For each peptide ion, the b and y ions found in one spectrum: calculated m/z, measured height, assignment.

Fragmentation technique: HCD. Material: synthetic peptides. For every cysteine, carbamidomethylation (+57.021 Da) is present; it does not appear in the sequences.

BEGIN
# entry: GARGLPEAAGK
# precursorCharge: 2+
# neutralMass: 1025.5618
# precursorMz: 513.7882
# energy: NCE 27
MZ	norm. int.	Annotation
129.07	3	b(2)
147.11	37	y(1)
204.13	100	y(2)
275.17	41	y(3)
276.67	1	b(6)^2
285.17	8	b(3)
341.19	7	b(7)^2
342.19	1	b(4)
346.21	48	y(4)
376.71	30	b(8)^2
412.22	15	b(9)^2
440.74	6	b(10)^2
449.76	1	y(9)^2
455.27	31	b(5)
475.25	1	y(5)
552.33	1	b(6)
572.30	31	y(6)
681.37	69	b(7)
685.39	1	y(7)
742.41	12	y(8)
752.40	56	b(8)
823.44	88	b(9)
880.46	58	b(10)
END

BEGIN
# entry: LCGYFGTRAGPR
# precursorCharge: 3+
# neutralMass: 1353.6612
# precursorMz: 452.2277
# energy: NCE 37
MZ	norm. int.	Annotation
175.12	21	y(1)
272.17	2	y(2)
274.12	5	b(2)
278.67	1	y(5)^2
329.19	10	y(3)
357.70	10	y(7)^2
400.23	16	y(4)
431.24	21	y(8)^2
512.77	14	y(9)^2
541.28	100	y(10)^2
590.78	1	b(11)^2
621.30	81	y(11)^2
714.40	4	y(7)
861.47	2	y(8)
END

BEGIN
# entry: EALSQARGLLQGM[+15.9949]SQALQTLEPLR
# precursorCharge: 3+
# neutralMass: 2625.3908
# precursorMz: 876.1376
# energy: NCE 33
MZ	norm. int.	Annotation
175.12	40	y(1)
201.09	28	b(2)
385.26	100	y(3)
514.30	42	y(4)
612.84	15	b(12)^2
627.38	29	y(5)
686.36	12	b(13)^2
728.43	66	y(6)
756.40	15	b(7)
794.41	12	y(14)^2
829.42	18	b(16)^2
856.49	57	y(7)
926.51	29	b(9)
969.57	64	y(8)
1039.59	35	b(10)
1040.61	77	y(9)
1121.58	13	b(21)^2
1167.65	40	b(11)
1168.67	35	y(10)
1255.70	21	y(11)
END

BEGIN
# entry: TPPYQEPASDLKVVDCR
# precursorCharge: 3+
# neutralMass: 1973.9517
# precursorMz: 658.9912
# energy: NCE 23
MZ	norm. int.	Annotation
199.11	20	b(2)
296.16	1	b(3)
335.15	28	y(2)
388.71	1	y(6)^2
445.25	9	y(7)^2
450.18	1	y(3)
459.22	2	b(4)
549.24	2	y(4)
587.28	1	b(5)
630.32	7	y(11)^2
648.31	7	y(5)
694.85	5	y(12)^2
713.86	1	b(13)^2
716.33	3	b(6)
758.87	7	y(13)^2
776.41	1	y(6)
820.91	28	b(15)^2
840.41	6	y(14)^2
888.93	100	y(15)^2
1086.47	4	b(10)
1259.64	1	y(11)
END

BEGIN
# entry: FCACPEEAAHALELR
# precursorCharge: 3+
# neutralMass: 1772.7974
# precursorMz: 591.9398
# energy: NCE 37
MZ	norm. int.	Annotation
175.12	25	y(1)
288.20	62	y(2)
308.11	52	b(2)
369.72	22	y(6)^2
379.14	17	b(3)
405.24	5	y(7)^2
417.25	13	y(3)
440.75	7	y(8)^2
505.27	16	y(9)^2
530.33	27	y(4)
539.17	3	b(4)
569.80	16	y(10)^2
601.37	67	y(5)
618.32	100	y(11)^2
698.34	31	y(12)^2
733.86	2	y(13)^2
738.43	69	y(6)
765.27	1	b(6)
809.46	52	y(7)
880.50	54	y(8)
1009.54	48	y(9)
1138.59	28	y(10)
1235.64	79	y(11)
1395.67	3	y(12)
END

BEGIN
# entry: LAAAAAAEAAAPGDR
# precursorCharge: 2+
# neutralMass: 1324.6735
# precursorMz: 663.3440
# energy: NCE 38
MZ	norm. int.	Annotation
175.12	68	y(1)
185.13	96	b(2)
256.17	99	b(3)
290.15	3	y(2)
327.20	38	b(4)
347.17	4	y(3)
398.24	29	b(5)
444.22	77	y(4)
469.28	18	b(6)
515.26	43	y(5)
540.31	6	b(7)
586.29	45	y(6)
657.33	83	y(7)
669.36	5	b(8)
786.37	70	y(8)
857.41	100	y(9)
928.45	97	y(10)
999.49	63	y(11)
1070.52	27	y(12)
1141.56	15	y(13)
1212.60	6	y(14)
END

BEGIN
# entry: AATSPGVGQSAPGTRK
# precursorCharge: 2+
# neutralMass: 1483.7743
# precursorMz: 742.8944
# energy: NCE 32
MZ	norm. int.	Annotation
143.08	7	b(2)
147.11	1	y(1)
244.13	8	b(3)
303.21	1	y(2)
331.16	3	b(4)
404.26	1	y(3)
451.25	2	y(9)^2
461.28	2	y(4)
485.24	2	b(6)
500.78	2	y(10)^2
529.29	3	y(11)^2
558.34	29	y(5)
577.82	100	y(12)^2
584.30	3	b(7)
621.33	21	y(13)^2
629.37	7	y(6)
641.33	1	b(8)
669.84	1	b(15)^2
671.86	8	y(14)^2
707.38	3	y(15)^2
716.40	15	y(7)
769.38	1	b(9)
844.46	7	y(8)
856.42	1	b(10)
901.48	43	y(9)
927.45	2	b(11)
1000.55	6	y(10)
1057.57	11	y(11)
1154.63	53	y(12)
1241.66	7	y(13)
1342.71	2	y(14)
END

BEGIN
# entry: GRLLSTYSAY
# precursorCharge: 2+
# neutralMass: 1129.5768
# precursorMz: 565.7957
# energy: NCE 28
MZ	norm. int.	Annotation
182.08	100	y(1)
214.13	2	b(2)
253.12	37	y(2)
327.21	2	b(3)
340.15	7	y(3)
396.22	3	b(7)^2
439.74	7	b(8)^2
440.30	8	b(4)
503.21	2	y(4)
527.33	7	b(5)
628.38	18	b(6)
791.44	37	b(7)
878.47	56	b(8)
949.51	77	b(9)
END

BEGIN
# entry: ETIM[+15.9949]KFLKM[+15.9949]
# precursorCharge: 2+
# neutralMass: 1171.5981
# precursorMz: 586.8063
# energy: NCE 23
MZ	norm. int.	Annotation
166.05	100	y(1)
231.10	6	b(2)
294.15	22	y(2)
344.18	3	b(3)
407.23	7	y(3)
415.22	6	y(6)^2
471.76	28	y(7)^2
491.22	5	b(4)
504.28	13	b(8)^2
522.29	22	y(8)^2
554.30	32	y(4)
619.31	3	b(5)
682.40	11	y(5)
766.38	8	b(6)
829.43	19	y(6)
879.46	23	b(7)
942.52	8	y(7)
1007.56	32	b(8)
END

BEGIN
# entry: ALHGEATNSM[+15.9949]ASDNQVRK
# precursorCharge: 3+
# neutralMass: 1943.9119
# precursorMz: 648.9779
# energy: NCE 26
MZ	norm. int.	Annotation
147.11	3	y(1)
185.13	2	b(2)
303.21	4	y(2)
322.19	41	b(3)
322.70	14	y(5)^2
379.21	3	b(4)
380.21	2	y(6)^2
423.73	3	y(7)^2
459.24	3	y(8)^2
508.25	3	b(5)
514.73	3	b(10)^2
532.76	3	y(9)^2
576.28	8	y(10)^2
579.29	3	b(6)
633.30	6	y(11)^2
644.38	6	y(5)
683.82	7	y(12)^2
719.34	11	y(13)^2
759.41	3	y(6)
783.86	12	y(14)^2
794.38	2	b(8)
812.37	100	y(15)^2
846.44	14	y(7)
880.90	22	y(16)^2
881.41	20	b(9)
899.91	7	b(17)^2
917.48	16	y(8)
1064.52	2	y(9)
END

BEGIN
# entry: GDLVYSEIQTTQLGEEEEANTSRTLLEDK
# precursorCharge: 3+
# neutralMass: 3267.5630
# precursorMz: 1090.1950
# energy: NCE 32
MZ	norm. int.	Annotation
147.11	10	y(1)
262.14	10	y(2)
286.14	100	b(3)
385.21	28	b(4)
391.18	8	y(3)
504.27	10	y(4)
764.35	6	b(7)
877.43	7	b(8)
910.93	11	y(16)^2
961.53	10	y(8)
967.47	16	y(17)^2
1031.50	7	y(18)^2
1082.02	29	y(19)^2
1132.55	33	y(20)^2
1196.58	21	y(21)^2
1247.66	13	y(11)
1253.12	20	y(22)^2
1317.64	16	y(23)^2
1361.16	22	y(24)^2
1442.69	30	y(25)^2
1505.74	13	y(13)
1505.75	13	b(14)
1820.85	13	y(16)
END

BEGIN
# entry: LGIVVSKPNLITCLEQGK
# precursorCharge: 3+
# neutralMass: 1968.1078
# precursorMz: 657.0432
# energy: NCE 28
MZ	norm. int.	Annotation
147.11	23	y(1)
171.11	21	b(2)
204.13	8	y(2)
284.20	44	b(3)
332.19	7	y(3)
383.27	20	b(4)
418.20	14	y(7)^2
461.24	6	y(4)
482.33	8	b(5)
569.37	10	b(6)
574.32	7	y(5)
636.83	7	y(11)^2
700.88	13	y(12)^2
734.35	18	y(6)
744.40	43	y(13)^2
793.93	100	y(14)^2
835.40	55	y(7)
843.47	84	y(15)^2
928.52	48	y(17)^2
948.48	12	y(8)
1272.66	19	y(11)
END

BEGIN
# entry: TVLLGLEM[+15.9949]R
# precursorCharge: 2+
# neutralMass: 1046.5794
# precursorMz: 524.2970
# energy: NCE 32
MZ	norm. int.	Annotation
175.12	15	y(1)
201.12	100	b(2)
314.21	50	b(3)
322.15	7	y(2)
367.70	6	y(6)^2
424.24	6	y(7)^2
427.29	3	b(4)
451.20	8	y(3)
564.28	10	y(4)
621.30	90	y(5)
726.44	4	b(7)
734.39	50	y(6)
847.47	58	y(7)
END